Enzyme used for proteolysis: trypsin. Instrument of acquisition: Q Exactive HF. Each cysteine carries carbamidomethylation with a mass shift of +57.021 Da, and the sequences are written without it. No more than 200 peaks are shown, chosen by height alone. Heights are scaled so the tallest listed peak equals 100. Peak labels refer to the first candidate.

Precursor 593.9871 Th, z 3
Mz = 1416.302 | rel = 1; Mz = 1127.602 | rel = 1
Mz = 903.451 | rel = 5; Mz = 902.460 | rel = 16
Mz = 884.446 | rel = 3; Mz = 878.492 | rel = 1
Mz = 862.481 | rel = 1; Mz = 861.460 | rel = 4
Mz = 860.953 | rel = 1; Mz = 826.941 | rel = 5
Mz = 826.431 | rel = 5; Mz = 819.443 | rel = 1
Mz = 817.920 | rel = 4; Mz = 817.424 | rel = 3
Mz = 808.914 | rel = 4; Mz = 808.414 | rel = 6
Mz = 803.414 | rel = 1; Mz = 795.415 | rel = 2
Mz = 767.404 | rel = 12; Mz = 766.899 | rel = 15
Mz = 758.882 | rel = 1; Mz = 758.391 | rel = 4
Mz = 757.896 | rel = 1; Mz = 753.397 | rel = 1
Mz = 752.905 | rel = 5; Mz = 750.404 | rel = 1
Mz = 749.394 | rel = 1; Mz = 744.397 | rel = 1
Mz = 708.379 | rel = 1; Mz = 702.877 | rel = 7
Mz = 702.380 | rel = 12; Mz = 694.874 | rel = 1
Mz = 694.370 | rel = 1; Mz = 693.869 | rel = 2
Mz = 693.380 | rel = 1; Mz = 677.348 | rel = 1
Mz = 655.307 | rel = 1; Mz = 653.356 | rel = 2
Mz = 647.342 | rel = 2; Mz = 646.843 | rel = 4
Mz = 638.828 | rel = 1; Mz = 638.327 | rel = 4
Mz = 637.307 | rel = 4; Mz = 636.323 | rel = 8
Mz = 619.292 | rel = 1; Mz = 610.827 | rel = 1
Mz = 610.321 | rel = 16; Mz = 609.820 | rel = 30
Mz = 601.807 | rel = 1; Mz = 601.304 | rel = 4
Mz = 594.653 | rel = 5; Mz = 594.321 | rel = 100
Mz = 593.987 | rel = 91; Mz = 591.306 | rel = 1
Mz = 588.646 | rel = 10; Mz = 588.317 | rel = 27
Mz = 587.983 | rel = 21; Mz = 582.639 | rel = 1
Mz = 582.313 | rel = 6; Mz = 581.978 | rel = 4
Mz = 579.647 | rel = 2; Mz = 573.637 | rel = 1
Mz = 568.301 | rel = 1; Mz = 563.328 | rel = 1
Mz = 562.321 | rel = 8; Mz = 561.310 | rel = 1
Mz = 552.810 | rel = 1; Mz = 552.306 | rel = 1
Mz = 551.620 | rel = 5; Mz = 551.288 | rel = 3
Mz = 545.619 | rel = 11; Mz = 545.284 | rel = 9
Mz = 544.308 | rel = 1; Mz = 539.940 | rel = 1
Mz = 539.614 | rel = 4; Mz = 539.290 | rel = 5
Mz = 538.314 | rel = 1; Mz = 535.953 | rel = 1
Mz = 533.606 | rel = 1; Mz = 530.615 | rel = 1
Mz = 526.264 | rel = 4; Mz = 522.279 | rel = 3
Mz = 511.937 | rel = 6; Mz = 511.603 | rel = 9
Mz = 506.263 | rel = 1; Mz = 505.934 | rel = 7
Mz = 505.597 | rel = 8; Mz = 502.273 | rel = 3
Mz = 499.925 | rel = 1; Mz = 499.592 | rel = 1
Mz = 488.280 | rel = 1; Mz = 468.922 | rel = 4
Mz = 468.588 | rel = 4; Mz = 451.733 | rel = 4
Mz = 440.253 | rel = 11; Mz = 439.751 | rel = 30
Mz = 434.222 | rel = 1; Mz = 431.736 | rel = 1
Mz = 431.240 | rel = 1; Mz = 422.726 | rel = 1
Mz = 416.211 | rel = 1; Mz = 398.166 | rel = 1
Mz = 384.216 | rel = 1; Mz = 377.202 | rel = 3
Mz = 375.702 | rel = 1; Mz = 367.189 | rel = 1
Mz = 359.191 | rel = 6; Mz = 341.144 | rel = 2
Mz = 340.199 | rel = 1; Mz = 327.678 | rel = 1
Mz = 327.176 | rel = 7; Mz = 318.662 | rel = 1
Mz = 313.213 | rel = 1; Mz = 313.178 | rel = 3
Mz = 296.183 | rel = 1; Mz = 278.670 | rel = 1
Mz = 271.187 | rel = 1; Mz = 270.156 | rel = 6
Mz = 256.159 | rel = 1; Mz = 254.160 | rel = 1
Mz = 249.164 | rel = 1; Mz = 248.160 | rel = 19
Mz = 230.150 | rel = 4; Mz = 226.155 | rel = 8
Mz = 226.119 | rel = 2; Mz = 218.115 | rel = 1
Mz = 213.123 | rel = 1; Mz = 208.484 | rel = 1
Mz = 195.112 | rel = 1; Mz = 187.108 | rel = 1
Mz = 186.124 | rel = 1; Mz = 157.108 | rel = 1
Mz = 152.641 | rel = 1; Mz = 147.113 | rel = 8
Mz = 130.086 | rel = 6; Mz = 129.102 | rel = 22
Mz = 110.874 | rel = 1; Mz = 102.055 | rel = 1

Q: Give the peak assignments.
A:
147.113 → y1
248.160 → y2
377.202 → y3
562.321 → y5
677.348 → y6
902.460 → y8
451.733 → y8²⁺
1127.602 → y10
313.213 → b2
157.108 → b2²⁺
270.156 → b4²⁺
653.356 → b5
327.176 → b5²⁺
750.404 → b6
375.702 → b6²⁺
878.492 → b7
439.751 → b7²⁺
488.280 → b8²⁺
552.306 → b9²⁺
609.820 → b10²⁺
638.327 → b11²⁺
702.380 → b12²⁺
766.899 → b13²⁺
817.424 → b14²⁺
129.102 → y1-H2O
130.086 → y1-NH3
230.150 → y2-H2O
359.191 → y3-H2O
544.308 → y5-H2O
884.446 → y8-H2O
803.414 → y14-H2O²⁺
296.183 → b2-NH3
522.279 → b4-NH3
636.323 → b5-NH3
318.662 → b5-NH3²⁺
367.189 → b6-NH3²⁺
861.460 → b7-NH3
431.240 → b7-NH3²⁺
601.304 → b10-NH3²⁺
693.380 → b12-H2O²⁺
693.869 → b12-NH3²⁺
757.896 → b13-H2O²⁺
758.391 → b13-NH3²⁺
808.414 → b14-H2O²⁺
587.983 → prec-H2O³⁺
588.317 → prec-NH3³⁺
593.987 → prec³⁺
186.124 → GK internal
226.119 → PQ internal
226.155 → PK internal
254.160 → RP internal
340.199 → NPK internal
341.144 → PEN internal
398.166 → PQDG internal
416.211 → GKET internal
526.264 → PQDGK internal
655.307 → PQDGKE internal
102.055 → immonium E
249.164 → y2+i
327.678 → b5²⁺+i
440.253 → b7²⁺+i
552.810 → b9²⁺+i
563.328 → y5+i
588.646 → prec-NH3³⁺+i
594.321 → prec³⁺+i
594.653 → prec³⁺+2i
601.807 → b10-NH3²⁺+i
610.321 → b10²⁺+i
610.827 → b10²⁺+2i
638.828 → b11²⁺+i
694.370 → b12-NH3²⁺+i
694.874 → b12-NH3²⁺+2i
702.877 → b12²⁺+i
767.404 → b13²⁺+i
808.914 → b14-H2O²⁺+i
817.920 → b14²⁺+i

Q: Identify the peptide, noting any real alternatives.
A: RRPENPKPQDGKETK
P(correct): 99%

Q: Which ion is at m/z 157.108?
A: The ion b2²⁺ accounts for m/z 157.108: the first 2 residues (RR), charge 2+.

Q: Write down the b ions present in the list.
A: b2, b4, b5, b6, b7, b8, b9, b10, b11, b12, b13 and b14.